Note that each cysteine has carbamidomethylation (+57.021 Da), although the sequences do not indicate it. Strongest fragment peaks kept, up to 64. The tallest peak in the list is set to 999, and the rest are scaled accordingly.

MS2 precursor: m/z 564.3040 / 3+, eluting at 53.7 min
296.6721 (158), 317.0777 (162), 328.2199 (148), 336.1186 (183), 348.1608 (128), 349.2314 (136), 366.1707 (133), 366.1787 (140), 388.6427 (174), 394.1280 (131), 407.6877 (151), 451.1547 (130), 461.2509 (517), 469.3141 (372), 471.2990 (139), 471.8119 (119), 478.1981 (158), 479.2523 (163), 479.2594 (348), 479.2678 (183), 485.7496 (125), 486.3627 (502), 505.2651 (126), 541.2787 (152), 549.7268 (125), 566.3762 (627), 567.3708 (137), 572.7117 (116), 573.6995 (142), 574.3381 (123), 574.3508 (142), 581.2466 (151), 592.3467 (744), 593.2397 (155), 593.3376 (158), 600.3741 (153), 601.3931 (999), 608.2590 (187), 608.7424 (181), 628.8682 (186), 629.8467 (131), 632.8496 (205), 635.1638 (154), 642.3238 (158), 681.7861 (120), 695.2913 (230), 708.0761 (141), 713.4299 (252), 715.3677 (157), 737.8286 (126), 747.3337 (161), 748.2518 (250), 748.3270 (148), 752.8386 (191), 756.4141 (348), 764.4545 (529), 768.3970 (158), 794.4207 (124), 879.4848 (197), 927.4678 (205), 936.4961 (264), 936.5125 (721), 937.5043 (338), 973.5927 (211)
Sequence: EVHLIYGDYDLIIK
Estimated confidence: 99%
PTMs: none; Calculated mass: 1689.8978 Da; Precursor mass error: -4.5 ppm; Matched intensity: 38%; Cleavages seen: 8 of 13; Source protein: Transcription regulator AsnC/Lrp ligand binding domain-containing protein (NEF87_005023, A0ABY6HZC5); Protein positions: 35-48; Taxon: Candidatus Lokiarchaeum
Peak identities:
- 296.6721: b5^2+
- 336.1186: int. YGD
- 348.1608: b3-H2O
- 366.1787: b3
- 394.1280: int. DYD
- 461.2509: b4-H2O
- 479.2594: b4
- 486.3627: y4
- 505.2651: int. YDLI
- 541.2787: y9-H2O^2+
- 574.3381: b5-H2O
- 592.3467: b5
- 601.3931: y5
- 764.4545: y6
- 794.4207: b7-H2O
- 879.4848: y7
- 927.4678: b8
- 936.4961: y8

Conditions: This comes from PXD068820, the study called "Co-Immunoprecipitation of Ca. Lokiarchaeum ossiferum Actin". The sample was sourced from Candidatus Lokiarchaeum ossiferum. The sample: material: formaldehyde-crosslinked cell lysate; treatment: IgG beads (control); extract: immunoprecipitation, on-bead digest. The proteins had been digested by trypsin. Mass spectrometer: timsTOF HT.